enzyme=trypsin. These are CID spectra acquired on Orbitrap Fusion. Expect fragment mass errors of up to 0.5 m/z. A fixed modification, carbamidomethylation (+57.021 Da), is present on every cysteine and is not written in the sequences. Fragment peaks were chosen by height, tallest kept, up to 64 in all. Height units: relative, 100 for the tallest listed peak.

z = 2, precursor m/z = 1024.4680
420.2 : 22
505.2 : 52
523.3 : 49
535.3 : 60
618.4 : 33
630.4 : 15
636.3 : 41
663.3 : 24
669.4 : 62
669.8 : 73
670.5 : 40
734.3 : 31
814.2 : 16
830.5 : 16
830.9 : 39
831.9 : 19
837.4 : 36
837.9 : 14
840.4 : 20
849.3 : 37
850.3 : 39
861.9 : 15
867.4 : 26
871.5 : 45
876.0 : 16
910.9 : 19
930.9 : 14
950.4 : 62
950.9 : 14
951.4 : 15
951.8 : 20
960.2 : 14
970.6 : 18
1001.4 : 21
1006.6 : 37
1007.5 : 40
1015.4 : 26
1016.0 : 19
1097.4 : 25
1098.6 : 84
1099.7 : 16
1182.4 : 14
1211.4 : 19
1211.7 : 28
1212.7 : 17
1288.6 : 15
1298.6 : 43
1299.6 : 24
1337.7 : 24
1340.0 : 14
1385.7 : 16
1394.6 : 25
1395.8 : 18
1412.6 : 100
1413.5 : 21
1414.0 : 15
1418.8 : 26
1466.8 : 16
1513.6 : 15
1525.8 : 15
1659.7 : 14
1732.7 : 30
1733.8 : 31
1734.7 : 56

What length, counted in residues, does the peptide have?
The peptide is 18 residues long.

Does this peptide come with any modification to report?
Yes. On the peptide: cyclisation to pyroglutamate on the N-terminus.

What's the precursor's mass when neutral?
The value is 2046.921 Da, the product of (m/z − 1.00728) and 2.

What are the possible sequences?
[-17.0265]-QPVNTINSNFTDAQDCIK (prob. 99%)

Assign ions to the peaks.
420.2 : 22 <y3>
505.2 : 52 <b5-H2O>
523.3 : 49 <b5>
535.3 : 60 <y4>
618.4 : 33 <b6-H2O>
630.4 : 15 <?>
636.3 : 41 <b6>
663.3 : 24 <y5>
669.4 : 62 <?>
669.8 : 73 <?>
670.5 : 40 <?>
734.3 : 31 <y6>
814.2 : 16 <y14++>
830.5 : 16 <?>
830.9 : 39 <?>
831.9 : 19 <?>
837.4 : 36 <b8>
837.9 : 14 <?>
840.4 : 20 <?>
849.3 : 37 <y7>
850.3 : 39 <?>
861.9 : 15 <y15-H2O++>
867.4 : 26 <?>
871.5 : 45 <?>
876.0 : 16 <?>
910.9 : 19 <?>
930.9 : 14 <?>
950.4 : 62 <y8>
950.9 : 14 <?>
951.4 : 15 <?>
951.8 : 20 <?>
960.2 : 14 <?>
970.6 : 18 <?>
1001.4 : 21 <?>
1006.6 : 37 <?>
1007.5 : 40 <?>
1015.4 : 26 <precursor-H2O++>
1016.0 : 19 <?>
1097.4 : 25 <?>
1098.6 : 84 <b10>
1099.7 : 16 <b10 isotope>
1182.4 : 14 <?>
1211.4 : 19 <?>
1211.7 : 28 <?>
1212.7 : 17 <?>
1288.6 : 15 <?>
1298.6 : 43 <y11>
1299.6 : 24 <y11 isotope>
1337.7 : 24 <?>
1340.0 : 14 <?>
1385.7 : 16 <b13>
1394.6 : 25 <y12-H2O>
1395.8 : 18 <y12-H2O isotope>
1412.6 : 100 <y12>
1413.5 : 21 <y12 isotope>
1414.0 : 15 <?>
1418.8 : 26 <?>
1466.8 : 16 <?>
1513.6 : 15 <b14>
1525.8 : 15 <y13>
1659.7 : 14 <?>
1732.7 : 30 <?>
1733.8 : 31 <?>
1734.7 : 56 <?>